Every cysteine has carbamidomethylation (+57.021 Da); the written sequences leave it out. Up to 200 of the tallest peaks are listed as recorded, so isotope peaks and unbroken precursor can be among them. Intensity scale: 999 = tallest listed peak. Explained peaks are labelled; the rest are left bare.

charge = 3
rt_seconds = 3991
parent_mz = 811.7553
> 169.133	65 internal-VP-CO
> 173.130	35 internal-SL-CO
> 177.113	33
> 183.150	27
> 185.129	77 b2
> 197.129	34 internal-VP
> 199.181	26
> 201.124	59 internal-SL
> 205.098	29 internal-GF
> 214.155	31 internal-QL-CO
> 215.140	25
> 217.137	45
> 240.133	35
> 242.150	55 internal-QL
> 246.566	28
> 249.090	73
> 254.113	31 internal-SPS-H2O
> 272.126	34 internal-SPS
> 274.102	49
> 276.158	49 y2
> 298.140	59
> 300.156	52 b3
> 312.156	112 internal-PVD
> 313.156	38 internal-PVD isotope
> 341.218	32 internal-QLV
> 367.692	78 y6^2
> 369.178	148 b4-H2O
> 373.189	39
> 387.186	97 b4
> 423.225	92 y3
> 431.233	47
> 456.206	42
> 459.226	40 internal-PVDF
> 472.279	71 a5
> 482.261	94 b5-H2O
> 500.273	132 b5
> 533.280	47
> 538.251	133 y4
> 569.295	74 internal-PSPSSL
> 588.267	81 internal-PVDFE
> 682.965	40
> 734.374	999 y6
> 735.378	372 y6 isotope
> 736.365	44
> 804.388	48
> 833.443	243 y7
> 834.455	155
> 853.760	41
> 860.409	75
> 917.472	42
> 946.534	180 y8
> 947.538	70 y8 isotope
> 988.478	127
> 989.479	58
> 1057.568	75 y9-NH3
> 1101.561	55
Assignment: LADSLPSPSSLSGFQLVPVDFEK - fairly high
Theoretical neutral mass: 2432.2475 Da
Error: -1.4 ppm
Intensity explained: 75%
Bonds covered: 10 of 22
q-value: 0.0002
Protein: Ubiquitin-activating enzyme E1 1 (FUG_LOCUS257625, A0A4V6J8J3)
Residues: 807-829
Order not shown by the fragments: L1-A2, P6-Q15, P18-V19, E22-K23

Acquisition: This sample is of Fusarium graminearum origin. Conditions of this sample: extract: stress granule-enriched fraction. The proteins underwent trypsin digestion. Measured on Q Exactive.